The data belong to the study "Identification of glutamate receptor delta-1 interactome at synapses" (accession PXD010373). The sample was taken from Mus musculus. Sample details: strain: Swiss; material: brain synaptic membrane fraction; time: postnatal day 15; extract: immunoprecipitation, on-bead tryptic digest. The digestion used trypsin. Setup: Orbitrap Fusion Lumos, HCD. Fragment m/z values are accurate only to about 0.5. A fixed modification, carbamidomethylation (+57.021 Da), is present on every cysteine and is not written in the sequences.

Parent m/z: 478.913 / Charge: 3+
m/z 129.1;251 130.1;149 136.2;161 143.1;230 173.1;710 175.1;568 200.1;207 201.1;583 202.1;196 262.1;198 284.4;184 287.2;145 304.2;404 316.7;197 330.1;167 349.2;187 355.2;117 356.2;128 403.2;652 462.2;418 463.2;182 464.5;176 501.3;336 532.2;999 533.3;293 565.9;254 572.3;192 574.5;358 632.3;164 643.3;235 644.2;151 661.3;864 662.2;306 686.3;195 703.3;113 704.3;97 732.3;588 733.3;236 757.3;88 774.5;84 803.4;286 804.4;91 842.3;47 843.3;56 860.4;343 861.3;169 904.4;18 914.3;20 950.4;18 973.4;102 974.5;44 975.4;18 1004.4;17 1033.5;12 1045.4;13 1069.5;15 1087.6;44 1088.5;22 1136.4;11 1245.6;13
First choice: ISFNLGAAEEVER (confidence 99%)
Mods: none
Cleavages seen: 11 of 12
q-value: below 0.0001
Measured neutral mass: 1433.717 Da
Fragment annotation: a2 (173.1), y1 (175.1), b2 (201.1), y2-17 (287.2), y2 (304.2), b6^2+ (316.7), b3-18 (330.1), y3 (403.2), b4 (462.2), y4 (532.2), y4 isotope (533.3), b6 (632.3), y5-18 (643.3), y5 (661.3), y5 isotope (662.2), b7-17 (686.3), b7 (703.3), y6 (732.3), y6 isotope (733.3), b8 (774.5), y7 (803.4), y7 isotope (804.4), y8-18 (842.3), y8-17 (843.3), y8 (860.4), y8 isotope (861.3), y9 (973.4), y9 isotope (974.5), y10 (1087.6), y10 isotope (1088.5)